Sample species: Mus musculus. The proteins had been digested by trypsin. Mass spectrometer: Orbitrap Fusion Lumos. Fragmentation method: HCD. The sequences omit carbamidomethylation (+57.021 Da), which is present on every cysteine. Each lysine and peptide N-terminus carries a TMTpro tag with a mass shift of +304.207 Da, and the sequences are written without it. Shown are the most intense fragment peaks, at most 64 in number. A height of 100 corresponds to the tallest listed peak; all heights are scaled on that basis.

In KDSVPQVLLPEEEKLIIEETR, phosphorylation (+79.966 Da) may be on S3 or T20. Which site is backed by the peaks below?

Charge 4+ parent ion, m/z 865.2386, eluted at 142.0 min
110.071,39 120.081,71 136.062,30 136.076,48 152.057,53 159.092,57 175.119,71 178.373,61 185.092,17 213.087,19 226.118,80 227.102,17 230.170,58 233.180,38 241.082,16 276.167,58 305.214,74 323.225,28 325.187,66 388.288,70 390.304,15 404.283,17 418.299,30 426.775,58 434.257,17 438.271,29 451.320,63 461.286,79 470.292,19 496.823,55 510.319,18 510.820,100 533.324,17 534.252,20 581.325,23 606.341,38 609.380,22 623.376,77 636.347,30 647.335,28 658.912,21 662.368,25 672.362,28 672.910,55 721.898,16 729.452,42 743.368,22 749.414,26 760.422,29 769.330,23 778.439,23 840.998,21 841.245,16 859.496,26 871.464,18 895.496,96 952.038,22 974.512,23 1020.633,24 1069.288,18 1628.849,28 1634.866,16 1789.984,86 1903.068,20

The modification sits at S3, so the peptide is KDS[Phospho]VPQVLLPEEEKLIIEETR. y(2) at 276.167, y(12)^2 at 895.496 and y(12) at 1789.984: consistent with S3, not with T20.

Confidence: 99%
Peaks accounted for: y(1) +R at 175.119, y(2) +T at 276.167, y(4) +EE at 534.252, y(5) +I at 647.335, y(6) +I at 760.422, y(12) at 1789.984, y(12)^2 at 895.496, y(13) +L at 1903.068, y(13)^2 at 952.038, b(2)^2 +KD at 426.775, b(6)^2 at 672.362, b(7)^2 +V at 721.898, b(8)^2 +L at 778.439, b(3)-98^2 at 461.286, b(4)-98 at 1020.633, b(4)-98^2 at 510.820, b(6)-98^2 at 623.376, b(7)-98^2 at 672.910, b(8)-98^2 at 729.452, internal-VPQ at 325.187, internal-PQVL at 438.271, tag ion at 305.214